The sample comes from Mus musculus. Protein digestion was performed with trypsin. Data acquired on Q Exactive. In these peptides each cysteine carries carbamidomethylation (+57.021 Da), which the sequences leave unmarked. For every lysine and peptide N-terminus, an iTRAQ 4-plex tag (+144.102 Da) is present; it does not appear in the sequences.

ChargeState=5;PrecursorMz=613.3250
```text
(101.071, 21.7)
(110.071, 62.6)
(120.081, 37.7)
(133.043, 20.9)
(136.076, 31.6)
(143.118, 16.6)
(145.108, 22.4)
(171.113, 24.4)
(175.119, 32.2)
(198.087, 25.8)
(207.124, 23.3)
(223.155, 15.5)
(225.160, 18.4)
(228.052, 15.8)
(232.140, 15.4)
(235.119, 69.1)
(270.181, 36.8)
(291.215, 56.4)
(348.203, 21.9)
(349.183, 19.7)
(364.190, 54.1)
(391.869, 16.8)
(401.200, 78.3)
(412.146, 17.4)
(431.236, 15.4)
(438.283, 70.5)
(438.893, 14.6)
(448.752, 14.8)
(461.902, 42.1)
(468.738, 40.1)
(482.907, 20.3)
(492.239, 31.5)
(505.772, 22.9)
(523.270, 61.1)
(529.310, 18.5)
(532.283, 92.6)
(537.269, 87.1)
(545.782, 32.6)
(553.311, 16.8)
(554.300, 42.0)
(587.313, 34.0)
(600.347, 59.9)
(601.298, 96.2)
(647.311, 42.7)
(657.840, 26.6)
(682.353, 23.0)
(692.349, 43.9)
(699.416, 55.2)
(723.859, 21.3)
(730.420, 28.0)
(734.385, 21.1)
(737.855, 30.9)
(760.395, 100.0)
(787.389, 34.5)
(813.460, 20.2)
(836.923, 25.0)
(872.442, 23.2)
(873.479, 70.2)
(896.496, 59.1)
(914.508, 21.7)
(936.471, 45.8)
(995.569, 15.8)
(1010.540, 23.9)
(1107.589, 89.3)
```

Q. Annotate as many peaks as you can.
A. 175.119 is y1 +R; 232.140 is y2 +G; 431.236 is y5 +GAA; 532.283 is y6 +T; 647.311 is y7 +D; 760.395 is y8 +L; 873.479 is y9 +I; 1010.540 is y10 +H; 505.772 is y10++; 1107.589 is y11 +P; 554.300 is y11++; 936.471 is b5; 468.738 is b5++; 537.269 is b6++ +H; 601.298 is b7++ +Q; 401.200 is b7+++; 657.840 is b8++ +L; 438.893 is b8+++; 737.855 is b9++ +C; 492.239 is b9+++; 787.389 is b10++ +V; 836.923 is b11++ +V; 872.442 is b12++ +A; 545.782 is y11-NH3++; 143.118 is internal-VA-CO; 171.113 is internal-VA; 207.124 is internal-PH-CO; 235.119 is internal-PH; 270.181 is internal-VVA; 348.203 is internal-LPH; 101.071 is immonium Q; 110.071 is immonium H; 133.043 is immonium C(cam); 145.108 is cleaved tag

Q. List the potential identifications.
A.
#1 KTCEEHQLCVVAVLPHILDTGAAGR, probability 0.99

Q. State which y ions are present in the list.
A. y1, y2, y5, y6, y7, y8, y9, y10 and y11.

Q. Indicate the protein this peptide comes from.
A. Protein disulfide-isomerase A6 (Pdia6, Q922R8), residues 289 to 313.

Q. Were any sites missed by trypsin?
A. 1 altogether: after K1.

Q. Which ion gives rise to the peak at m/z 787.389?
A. The peak at m/z 787.389 is the ion b10++, which here means the first 10 residues (KTCEEHQLCV), charge 2+.